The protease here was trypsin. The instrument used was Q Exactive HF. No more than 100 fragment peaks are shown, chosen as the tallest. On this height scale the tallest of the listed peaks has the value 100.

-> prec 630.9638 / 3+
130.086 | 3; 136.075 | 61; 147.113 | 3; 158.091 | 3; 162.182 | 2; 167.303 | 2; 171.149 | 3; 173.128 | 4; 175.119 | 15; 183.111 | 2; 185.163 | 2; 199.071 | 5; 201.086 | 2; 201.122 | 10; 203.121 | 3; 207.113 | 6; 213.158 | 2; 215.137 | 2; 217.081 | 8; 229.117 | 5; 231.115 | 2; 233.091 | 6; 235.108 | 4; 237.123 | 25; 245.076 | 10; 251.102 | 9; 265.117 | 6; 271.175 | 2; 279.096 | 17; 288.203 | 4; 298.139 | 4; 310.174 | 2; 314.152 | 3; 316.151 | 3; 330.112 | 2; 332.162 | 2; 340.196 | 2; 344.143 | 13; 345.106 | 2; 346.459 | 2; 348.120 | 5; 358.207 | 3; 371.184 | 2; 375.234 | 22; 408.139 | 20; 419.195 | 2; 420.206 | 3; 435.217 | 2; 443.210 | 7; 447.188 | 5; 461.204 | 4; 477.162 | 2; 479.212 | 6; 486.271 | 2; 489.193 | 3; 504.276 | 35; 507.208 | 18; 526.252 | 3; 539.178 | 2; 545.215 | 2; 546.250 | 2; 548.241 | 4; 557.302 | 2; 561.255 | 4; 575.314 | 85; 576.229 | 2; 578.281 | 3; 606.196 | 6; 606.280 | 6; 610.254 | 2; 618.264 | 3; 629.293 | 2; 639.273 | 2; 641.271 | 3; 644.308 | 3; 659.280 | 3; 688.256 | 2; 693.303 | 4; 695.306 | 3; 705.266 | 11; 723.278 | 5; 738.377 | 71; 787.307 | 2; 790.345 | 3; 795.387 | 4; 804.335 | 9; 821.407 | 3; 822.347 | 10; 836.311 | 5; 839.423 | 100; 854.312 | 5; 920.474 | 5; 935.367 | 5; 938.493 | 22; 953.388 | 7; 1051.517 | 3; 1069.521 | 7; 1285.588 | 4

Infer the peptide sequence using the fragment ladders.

For the precursor at m/z 630.9638 in charge state 3+, the neutral mass is 1889.870 Da.

y series (read from the C-terminus; start 19.018, water plus a proton):
y1 175.119: +156.101 = R
y2 288.203: +113.084 = L/I
y3 375.234: +87.031 = S
y4 504.276: +129.042 = E
y5 575.314: +71.038 = A
y6 738.377: +163.063 = Y
y7 839.423: +101.046 = T
y8 938.493: +99.070 = V
y9 1069.521: +131.028 = M
The last y ion falls 821.36 short of MH+, which corresponds to a stretch of undetermined residues

b ladder, starting at 1.007 for a proton, read from the N-terminus:
b2 279.096: +278.089 = a gap (could be D + Y, or M + M(+15.99), in either order)
b3 408.139: +129.043 = E
b4 507.208: +99.069 = V
b5 606.280: +99.072 = V
b6 693.303: +87.023 = S
b7 822.347: +129.044 = E
b8 953.388: +131.041 = M

Together the steps give [278.089 Da]EVVSEMVTYAESLR, with each open stretch written as its mass. Read L as L or I.

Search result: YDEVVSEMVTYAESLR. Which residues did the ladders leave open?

YD accounts for the 278.089 gap (calc. 278.090).
The whole peptide comes to 1889.872 Da, against 1889.870 measured.

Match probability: 0.99
Peak assignments: 175.119 is y1 +R, 288.203 is y2 +L, 375.234 is y3 +S, 504.276 is y4 +E, 575.314 is y5 +A, 738.377 is y6 +Y, 839.423 is y7 +T, 938.493 is y8 +V, 1069.521 is y9 +M, 279.096 is b2 +YD, 408.139 is b3 +E, 507.208 is b4 +V, 606.280 is b5 +V, 693.303 is b6 +S, 822.347 is b7 +E, 953.388 is b8 +M, 158.091 is y1-NH3, 271.175 is y2-NH3, 358.207 is y3-NH3, 486.271 is y4-H2O, 557.302 is y5-H2O, 821.407 is y7-H2O, 920.474 is y8-H2O, 1051.517 is y9-H2O, 489.193 is b4-H2O, 804.335 is b7-H2O, 251.102 is a2, 479.212 is a4, 578.281 is a5, 173.128 is int(VT-CO), 183.111 is int(VT-H2O), 199.071 is int(SE-H2O), 201.086 is int(AE), 201.122 is int(VT), 203.121 is int(MV-CO), 207.113 is int(YA-CO), 217.081 is int(SE), 229.117 is int(EV), 231.115 is int(MV), 235.108 is int(YA), 237.123 is int(TY-CO), 245.076 is int(DE), 265.117 is int(TY), 298.139 is int(VSE-H2O), 314.152 is int(MVT-H2O), 316.151 is int(VSE), 330.112 is int(SEM-H2O), 332.162 is int(MVT), 344.143 is int(DEV), 348.120 is int(SEM), 443.210 is int(DEVV), 447.188 is int(VSEM), 461.204 is int(EMVT), 136.075 is Y immonium